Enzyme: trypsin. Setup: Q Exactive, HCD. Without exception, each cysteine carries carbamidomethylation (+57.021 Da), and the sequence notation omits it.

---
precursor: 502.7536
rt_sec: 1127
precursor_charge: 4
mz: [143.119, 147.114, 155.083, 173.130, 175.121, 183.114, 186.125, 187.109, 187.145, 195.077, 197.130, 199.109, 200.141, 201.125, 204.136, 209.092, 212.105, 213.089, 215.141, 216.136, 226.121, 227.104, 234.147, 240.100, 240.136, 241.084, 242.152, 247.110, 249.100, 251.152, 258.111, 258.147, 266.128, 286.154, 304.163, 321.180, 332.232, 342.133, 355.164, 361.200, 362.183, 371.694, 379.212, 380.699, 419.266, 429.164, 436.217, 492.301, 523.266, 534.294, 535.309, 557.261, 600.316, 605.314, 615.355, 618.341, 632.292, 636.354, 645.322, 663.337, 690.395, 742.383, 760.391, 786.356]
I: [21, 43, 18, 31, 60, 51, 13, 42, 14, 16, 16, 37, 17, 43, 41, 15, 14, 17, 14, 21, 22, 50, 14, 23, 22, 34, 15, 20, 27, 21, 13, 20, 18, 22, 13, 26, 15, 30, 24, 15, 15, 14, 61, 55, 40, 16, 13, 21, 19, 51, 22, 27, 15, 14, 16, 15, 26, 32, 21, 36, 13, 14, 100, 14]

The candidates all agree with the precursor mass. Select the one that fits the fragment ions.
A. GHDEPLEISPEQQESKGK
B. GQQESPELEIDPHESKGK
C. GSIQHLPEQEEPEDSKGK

Best fit: C

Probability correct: 99%
Peak annotations: 760.391 -> y7, 379.212 -> internal IQH, 380.699 -> y7^2, 534.294 -> y5, 147.114 -> y1, 187.109 -> y2-NH3, 204.136 -> y2, 419.266 -> y4, 663.337 -> y6, 636.354 -> b6, 342.133 -> internal PED, 557.261 -> internal PEDSK, 355.164 -> internal PEQ, 240.136 -> b3-H2O, 492.301 -> internal IQHL, 645.322 -> y6-H2O, 258.147 -> b3, 523.266 -> b5, 429.164 -> internal PEDS, 332.232 -> y3, 618.341 -> b6-H2O, 742.383 -> y7-H2O, 786.356 -> b14-H2O^2, 371.694 -> y7-H2O^2, 186.125 -> y2-H2O, 436.217 -> y8-H2O^2